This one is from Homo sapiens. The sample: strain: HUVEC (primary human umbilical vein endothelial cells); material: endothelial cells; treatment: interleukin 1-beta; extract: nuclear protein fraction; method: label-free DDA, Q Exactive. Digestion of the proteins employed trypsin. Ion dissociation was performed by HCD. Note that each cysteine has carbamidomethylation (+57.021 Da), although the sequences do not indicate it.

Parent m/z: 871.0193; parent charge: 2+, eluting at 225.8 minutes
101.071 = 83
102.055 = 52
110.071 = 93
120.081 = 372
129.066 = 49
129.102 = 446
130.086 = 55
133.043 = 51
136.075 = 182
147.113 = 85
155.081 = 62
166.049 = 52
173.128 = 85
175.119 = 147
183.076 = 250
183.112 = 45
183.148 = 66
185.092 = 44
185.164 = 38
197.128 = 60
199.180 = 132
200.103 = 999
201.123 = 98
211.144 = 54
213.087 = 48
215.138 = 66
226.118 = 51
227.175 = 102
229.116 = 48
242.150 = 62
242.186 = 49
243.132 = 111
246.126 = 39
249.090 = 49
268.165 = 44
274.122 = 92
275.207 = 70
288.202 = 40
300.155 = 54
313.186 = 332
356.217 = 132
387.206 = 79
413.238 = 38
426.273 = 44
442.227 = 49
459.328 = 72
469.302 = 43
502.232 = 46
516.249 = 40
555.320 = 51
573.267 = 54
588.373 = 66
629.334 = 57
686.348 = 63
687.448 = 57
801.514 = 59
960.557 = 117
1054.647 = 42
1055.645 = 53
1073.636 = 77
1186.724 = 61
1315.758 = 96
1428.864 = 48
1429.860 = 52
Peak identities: y1 = 147.11 | y2 = 275.21 | y4 = 459.33 | y5 = 588.37 | y6 = 687.45 | y8 = 960.56 | y9 = 1073.64 | y10 = 1186.72 | y11 = 1315.76 | y12 = 1428.86 | b2 = 200.10 | b3 = 313.19 | b4 = 426.27 | b5 = 555.32 | y1-H2O = 129.10 | y1-NH3 = 130.09 | b2-NH3 = 183.08 | int VEA = 300.16 | int IIE = 356.22 | int LLC = 387.21 | int IVEA = 413.24 | int IIEL = 469.30 | int CIVE = 502.23 | int ELLC = 516.25 | imm(Q) = 101.07 | imm(E) = 102.06 | imm(C(cam)) = 133.04 | y12 M+1 = 1429.86
Plausible peptides:
  AQIIELLCIVEALKK, probability 99%
Chemical formula: C79H141N19O22S; Monoisotopic mass: 1740.0219 Da; Mass error: +1.2 ppm; Share of listed intensity explained: 57%; Backbone bonds with an ion: 11 of 14; Species: Homo sapiens; Order taken from the database: A1-Q2, C8-I9, A12-L13